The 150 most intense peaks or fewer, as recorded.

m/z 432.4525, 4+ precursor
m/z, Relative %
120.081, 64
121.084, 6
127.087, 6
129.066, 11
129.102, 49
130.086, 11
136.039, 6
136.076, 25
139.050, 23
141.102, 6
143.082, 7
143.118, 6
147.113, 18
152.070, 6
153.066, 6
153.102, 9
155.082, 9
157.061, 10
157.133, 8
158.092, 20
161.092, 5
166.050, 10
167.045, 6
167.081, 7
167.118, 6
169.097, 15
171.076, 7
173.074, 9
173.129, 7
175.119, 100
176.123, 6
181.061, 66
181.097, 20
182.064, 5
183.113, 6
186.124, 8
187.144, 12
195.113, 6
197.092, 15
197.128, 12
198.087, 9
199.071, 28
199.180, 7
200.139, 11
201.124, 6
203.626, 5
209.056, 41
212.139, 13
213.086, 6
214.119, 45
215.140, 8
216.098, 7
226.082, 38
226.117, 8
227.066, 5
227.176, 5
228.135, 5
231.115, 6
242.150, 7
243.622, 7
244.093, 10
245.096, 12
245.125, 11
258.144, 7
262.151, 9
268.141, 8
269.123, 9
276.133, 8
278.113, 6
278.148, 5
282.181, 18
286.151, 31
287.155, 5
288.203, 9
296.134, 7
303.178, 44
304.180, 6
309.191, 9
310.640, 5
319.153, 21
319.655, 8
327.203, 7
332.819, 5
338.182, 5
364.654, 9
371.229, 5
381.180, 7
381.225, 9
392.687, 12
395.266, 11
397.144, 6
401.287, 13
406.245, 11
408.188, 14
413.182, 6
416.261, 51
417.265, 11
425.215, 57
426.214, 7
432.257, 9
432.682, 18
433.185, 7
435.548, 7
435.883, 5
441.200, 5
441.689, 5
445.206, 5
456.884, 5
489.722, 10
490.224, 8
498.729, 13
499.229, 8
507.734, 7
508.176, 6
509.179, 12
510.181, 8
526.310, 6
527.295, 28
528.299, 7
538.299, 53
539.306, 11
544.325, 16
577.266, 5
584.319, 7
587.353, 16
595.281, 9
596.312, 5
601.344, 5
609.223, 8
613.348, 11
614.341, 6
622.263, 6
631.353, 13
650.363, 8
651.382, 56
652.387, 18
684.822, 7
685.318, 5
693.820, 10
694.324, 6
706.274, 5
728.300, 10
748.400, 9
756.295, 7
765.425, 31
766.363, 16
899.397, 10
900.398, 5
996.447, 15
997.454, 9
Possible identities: {"ENPPM[+15.9949]KPDFSQLQR + an aluminium ion in place of three protons (+23.958 Da) (site open)": "likely, 70%", "ENPP[+15.9949]MKPDFSQLQR with an aluminium ion in place of three protons (+23.958 Da); the site is not settled": "long shot, 15%"}
Same sequence; the site is what is uncertain.
Protein match: Histone chaperone ASF1B (ASF1B, Q9NVP2)
Position in protein: 124-137
Protein's organism: Homo sapiens
Peak annotations (best match):
* 120.08 = imm. F
* 121.08 = imm. F isotope
* 158.09 = y(1)-NH3
* 175.12 = y(1)
* 176.12 = y(1) isotope
* 216.10 = a(2)
* 226.08 = b(2)-H2O
* 227.07 = b(2)-NH3
* 244.09 = b(2)
* 286.15 = y(2)-NH3
* 287.16 = y(2)-NH3 isotope
* 303.18 = y(2)
* 304.18 = y(2) isotope
* 416.26 = y(3)
* 417.27 = y(3) isotope
* 498.73 = y(8)-H2O^2+
* 499.23 = y(8)-H2O^2+ isotope
* 507.73 = y(8)^2+
* 526.31 = y(4)-H2O
* 527.30 = y(4)-NH3
* 528.30 = y(4)-NH3 isotope
* 544.33 = y(4)
* 631.35 = y(5)
* 684.82 = y(11)-H2O^2+
* 685.32 = y(11)-H2O^2+ isotope
* 693.82 = y(11)^2+
* 694.32 = y(11)^2+ isotope
* 756.30 = int. PM[+15.9949]KPD[+23.9581]F
* 899.40 = y(7)-H2O
* 900.40 = y(7)-H2O isotope
* 996.45 = y(8)-H2O
* 997.45 = y(8)-H2O isotope

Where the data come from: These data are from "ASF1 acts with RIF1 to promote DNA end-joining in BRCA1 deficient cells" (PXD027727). Sample from Homo sapiens. Experimental condition: strain: HEK293T; material: cells; genotype: overexpression of SFB-tagged ASF1B; treatment: bait: SFB-ASF1B; extract: tandem affinity purification. Peptides were generated by digestion with trypsin. Recorded with HCD fragmentation (instrument: Q Exactive HF).